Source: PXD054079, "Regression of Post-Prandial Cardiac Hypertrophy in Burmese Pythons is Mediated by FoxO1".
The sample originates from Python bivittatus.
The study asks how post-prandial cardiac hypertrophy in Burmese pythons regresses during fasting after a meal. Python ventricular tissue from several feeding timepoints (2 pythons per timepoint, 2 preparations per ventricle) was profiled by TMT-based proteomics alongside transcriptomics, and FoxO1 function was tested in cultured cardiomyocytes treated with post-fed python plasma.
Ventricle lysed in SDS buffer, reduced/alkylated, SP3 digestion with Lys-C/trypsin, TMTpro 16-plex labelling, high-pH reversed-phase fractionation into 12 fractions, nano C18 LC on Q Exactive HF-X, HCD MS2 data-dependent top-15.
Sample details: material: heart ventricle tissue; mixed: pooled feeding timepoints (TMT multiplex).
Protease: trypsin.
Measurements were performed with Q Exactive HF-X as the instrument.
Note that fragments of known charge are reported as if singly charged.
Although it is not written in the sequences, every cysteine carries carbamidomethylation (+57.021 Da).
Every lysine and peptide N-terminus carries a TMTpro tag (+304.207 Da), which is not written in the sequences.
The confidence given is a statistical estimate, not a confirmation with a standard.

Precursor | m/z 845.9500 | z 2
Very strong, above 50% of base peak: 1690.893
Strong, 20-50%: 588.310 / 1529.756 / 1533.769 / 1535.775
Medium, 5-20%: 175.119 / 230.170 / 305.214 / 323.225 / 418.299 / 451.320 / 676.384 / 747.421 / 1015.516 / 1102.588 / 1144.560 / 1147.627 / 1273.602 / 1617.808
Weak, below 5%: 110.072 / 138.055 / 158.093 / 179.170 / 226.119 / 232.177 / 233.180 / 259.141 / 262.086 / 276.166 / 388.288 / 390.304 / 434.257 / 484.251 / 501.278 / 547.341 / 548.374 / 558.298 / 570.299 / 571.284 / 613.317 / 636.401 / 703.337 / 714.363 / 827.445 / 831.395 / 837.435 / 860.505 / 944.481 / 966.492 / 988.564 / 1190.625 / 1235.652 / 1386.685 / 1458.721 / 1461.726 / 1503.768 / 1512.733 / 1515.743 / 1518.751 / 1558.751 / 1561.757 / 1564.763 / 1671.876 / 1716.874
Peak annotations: 175.12 -> y1 | 276.17 -> y2 | 501.28 -> y4 | 588.31 -> y5 | 703.34 -> y6 | 831.40 -> y7 | 944.48 -> y8 | 1015.52 -> y9 | 1144.56 -> y10 | 1273.60 -> y11 | 418.30 -> b1 | 547.34 -> b2 | 676.38 -> b3 | 747.42 -> b4 | 860.51 -> b5 | 988.56 -> b6 | 1190.63 -> b8 | 158.09 -> y1-NH3 | 259.14 -> y2-NH3 | 484.25 -> y4-NH3 | 570.30 -> y5-H2O | 571.28 -> y5-NH3 | 390.30 -> a1 | 837.44 -> precursor-NH3^2+ | 1690.89 -> precursor | 305.21 -> whole tag
Possible peptides:
- LEEALQDSPQTR, 99%
Matched intensity: 55%
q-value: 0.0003
Taxon: Python bivittatus